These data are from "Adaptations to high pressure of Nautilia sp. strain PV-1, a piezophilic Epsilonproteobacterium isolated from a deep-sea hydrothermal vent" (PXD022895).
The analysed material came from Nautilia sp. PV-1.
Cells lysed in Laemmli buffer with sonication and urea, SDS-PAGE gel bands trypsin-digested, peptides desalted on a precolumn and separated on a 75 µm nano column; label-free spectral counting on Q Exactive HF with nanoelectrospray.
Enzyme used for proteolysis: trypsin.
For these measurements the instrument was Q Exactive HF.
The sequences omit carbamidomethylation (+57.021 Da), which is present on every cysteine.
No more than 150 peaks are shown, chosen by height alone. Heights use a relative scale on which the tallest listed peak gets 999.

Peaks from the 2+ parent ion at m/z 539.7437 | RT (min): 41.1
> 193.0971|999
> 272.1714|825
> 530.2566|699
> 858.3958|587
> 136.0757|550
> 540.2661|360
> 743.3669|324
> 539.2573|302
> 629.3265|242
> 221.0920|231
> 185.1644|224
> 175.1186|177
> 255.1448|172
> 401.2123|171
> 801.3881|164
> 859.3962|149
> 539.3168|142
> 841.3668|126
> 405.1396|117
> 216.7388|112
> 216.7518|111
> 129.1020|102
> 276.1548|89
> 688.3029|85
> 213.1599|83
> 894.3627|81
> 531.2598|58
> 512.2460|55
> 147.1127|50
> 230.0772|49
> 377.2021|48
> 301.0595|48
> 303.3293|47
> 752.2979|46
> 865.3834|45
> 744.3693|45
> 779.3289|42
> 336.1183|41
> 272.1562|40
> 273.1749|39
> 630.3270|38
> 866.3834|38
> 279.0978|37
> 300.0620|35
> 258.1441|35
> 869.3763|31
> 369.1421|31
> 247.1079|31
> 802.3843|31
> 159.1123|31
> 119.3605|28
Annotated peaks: a2 at 193.0971 | y2 at 272.1714 | y4 at 530.2566 | y7 at 858.3958 | imm Y at 136.0757 | y6 at 743.3669 | y5 at 629.3265 | b2 at 221.0920 | y1 at 175.1186 | y2-NH3 at 255.1448 | y3 at 401.2123 | y7 iso1 at 859.3962 | y7-NH3 at 841.3668 | y4 iso1 at 531.2598 | y4-H2O at 512.2460 | internal DN at 230.0772 | y6 iso1 at 744.3693 | b3 at 336.1183 | y2 iso1 at 273.1749 | y5 iso1 at 630.3270 | internal YD at 279.0978
Rank 1: GYDNVEEPR - firm, 99%
Chemical formula: C45H67N13O18 | Calculated mass: 1077.4727 Da | Mass error: +0.1 ppm | Explained intensity: 68% | Bonds covered: 7 of 8 | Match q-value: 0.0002 | Neutral mass: 1077.473 Da